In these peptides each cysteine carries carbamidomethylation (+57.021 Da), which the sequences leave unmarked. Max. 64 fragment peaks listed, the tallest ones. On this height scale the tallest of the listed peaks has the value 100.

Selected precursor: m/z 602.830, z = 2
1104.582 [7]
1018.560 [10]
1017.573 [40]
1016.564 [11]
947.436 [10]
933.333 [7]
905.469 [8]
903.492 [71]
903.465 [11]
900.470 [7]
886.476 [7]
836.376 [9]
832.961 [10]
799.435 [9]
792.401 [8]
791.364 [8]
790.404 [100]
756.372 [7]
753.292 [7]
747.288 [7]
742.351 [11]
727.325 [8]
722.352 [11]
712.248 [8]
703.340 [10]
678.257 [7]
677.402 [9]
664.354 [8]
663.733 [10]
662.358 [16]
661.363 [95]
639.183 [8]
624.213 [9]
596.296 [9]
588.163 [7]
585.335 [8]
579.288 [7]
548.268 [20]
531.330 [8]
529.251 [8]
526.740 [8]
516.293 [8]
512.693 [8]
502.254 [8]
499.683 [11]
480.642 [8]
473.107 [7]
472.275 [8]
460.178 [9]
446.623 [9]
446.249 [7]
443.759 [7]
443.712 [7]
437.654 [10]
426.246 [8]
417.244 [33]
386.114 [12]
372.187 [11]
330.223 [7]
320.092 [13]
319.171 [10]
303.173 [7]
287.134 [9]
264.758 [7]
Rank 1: TSLLELMIER
Confidence in the match: 99%
Intensity explained: 38% | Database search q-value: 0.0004 | Measured neutral mass: 1203.645 Da
Explained peaks: 287.13 [y2-NH3], 417.24 [y3], 661.36 [y5], 790.40 [y6], 886.48 [y7-NH3], 903.49 [y7], 1016.56 [y8]

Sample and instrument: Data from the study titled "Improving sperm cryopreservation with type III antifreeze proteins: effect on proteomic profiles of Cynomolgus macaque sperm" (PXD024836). Experimental condition: organism: Macaca fascicularis; material: sperm. Proteins were proteolysed with trypsin. The measurements were made on timsTOF Pro.